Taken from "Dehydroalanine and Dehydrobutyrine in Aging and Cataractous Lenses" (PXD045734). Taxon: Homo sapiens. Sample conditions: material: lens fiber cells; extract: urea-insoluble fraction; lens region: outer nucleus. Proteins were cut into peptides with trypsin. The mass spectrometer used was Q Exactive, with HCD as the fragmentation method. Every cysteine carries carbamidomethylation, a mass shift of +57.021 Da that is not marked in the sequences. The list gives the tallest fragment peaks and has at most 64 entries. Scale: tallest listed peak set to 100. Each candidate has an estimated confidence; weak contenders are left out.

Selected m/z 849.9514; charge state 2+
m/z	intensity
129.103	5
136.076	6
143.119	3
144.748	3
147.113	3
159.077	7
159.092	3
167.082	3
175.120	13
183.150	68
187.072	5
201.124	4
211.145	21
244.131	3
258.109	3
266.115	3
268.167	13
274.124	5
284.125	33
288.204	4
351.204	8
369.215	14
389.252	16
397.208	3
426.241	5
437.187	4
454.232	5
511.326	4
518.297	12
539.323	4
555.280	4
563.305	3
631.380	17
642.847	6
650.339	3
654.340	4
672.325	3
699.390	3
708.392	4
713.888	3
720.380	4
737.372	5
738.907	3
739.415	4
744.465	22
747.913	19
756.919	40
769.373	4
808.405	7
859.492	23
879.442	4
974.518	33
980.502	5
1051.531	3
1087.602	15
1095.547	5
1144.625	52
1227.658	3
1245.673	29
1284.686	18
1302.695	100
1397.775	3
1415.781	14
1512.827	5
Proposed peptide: DAPIGTGLDDILETIR (confidence 99%)
Modifications: none
Calculated monoisotopic mass: 1697.8836 Da
Error: +2.7 ppm
Backbone bonds with an ion: 14 of 15
Protein: Phakinin (BFSP2, Q13515)
Protein's organism: Homo sapiens
Precursor neutral mass: 1697.888 Da
Order not fixed by the main ion series: D1-A2
Annotation:
129.103	5	?
136.076	6	?
143.119	3	?
144.748	3	?
147.113	3	?
159.077	7	a2
159.092	3	?
167.082	3	?
175.120	13	y1
183.150	68	int(PI-28)
187.072	5	b2
201.124	4	?
211.145	21	int(PI)
244.131	3	?
258.109	3	?
266.115	3	b3-18
268.167	13	int(PIG)
274.124	5	?
284.125	33	b3
288.204	4	y2
351.204	8	?
369.215	14	a4
389.252	16	y3
397.208	3	b4
426.241	5	?
437.187	4	?
454.232	5	b5
511.326	4	?
518.297	12	y4
539.323	4	int(PIGTGL)
555.280	4	b6
563.305	3	?
631.380	17	y5
642.847	6	y12-18^2
650.339	3	?
654.340	4	?
672.325	3	?
699.390	3	y13-18^2
708.392	4	y13^2
713.888	3	?
720.380	4	?
737.372	5	?
738.907	3	?
739.415	4	?
744.465	22	y6
747.913	19	y14-18^2
756.919	40	y14^2
769.373	4	?
808.405	7	?
859.492	23	y7
879.442	4	?
974.518	33	y8
980.502	5	?
1051.531	3	?
1087.602	15	y9
1095.547	5	?
1144.625	52	y10
1227.658	3	y11-18
1245.673	29	y11
1284.686	18	y12-18
1302.695	100	y12
1397.775	3	y13-18
1415.781	14	y13
1512.827	5	y14